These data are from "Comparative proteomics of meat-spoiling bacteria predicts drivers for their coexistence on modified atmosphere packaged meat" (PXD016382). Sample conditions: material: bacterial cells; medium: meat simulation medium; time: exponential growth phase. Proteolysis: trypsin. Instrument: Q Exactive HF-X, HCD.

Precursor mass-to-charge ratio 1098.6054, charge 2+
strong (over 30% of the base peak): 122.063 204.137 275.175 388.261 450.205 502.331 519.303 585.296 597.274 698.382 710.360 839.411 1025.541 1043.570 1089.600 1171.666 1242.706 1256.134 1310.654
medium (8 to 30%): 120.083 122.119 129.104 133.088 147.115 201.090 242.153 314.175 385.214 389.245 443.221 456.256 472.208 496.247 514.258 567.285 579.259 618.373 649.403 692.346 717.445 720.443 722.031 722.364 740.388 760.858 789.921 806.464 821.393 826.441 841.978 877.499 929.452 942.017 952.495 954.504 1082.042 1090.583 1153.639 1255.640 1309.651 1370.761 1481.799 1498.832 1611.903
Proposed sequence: EAIEAAIQQAKPNDVVMIAGK
Assignment confidence: secure, 98%
Chemical formula: C95H162N26O31S; Explained intensity: 63%; Backbone bonds with an ion: 17 of 20; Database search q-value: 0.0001; Protein match: UDP-N-acetylmuramoyl-L-alanyl-D-glutamate--2,6-diaminopimelate ligase (murE, A0A7Z8CWH6); Position in protein: 440-460; Order not fixed by the main ion series: E1-A2, P12-D14
Interpreted peaks:
mz,ion
147.115,y1
204.137,y2
275.175,y3
388.261,y4
519.303,y5
618.373,y6
717.445,y7
1043.570,y10
1171.666,y11
1242.706,y12
1370.761,y13
1498.832,y14
1611.903,y15
806.464,y15^2
841.978,y16^2
877.499,y17^2
942.017,y18^2
201.090,b2
314.175,b3
443.221,b4
514.258,b5
585.296,b6
698.382,b7
826.441,b8
954.504,b9
1025.541,b10
1153.639,b11
740.388,b14^2
789.921,b15^2
129.104,y1-18
1481.799,y14-17
496.247,b5-18
567.285,b6-18
1089.600,p-18^2
242.153,internal-IQ
385.214,internal-AIEA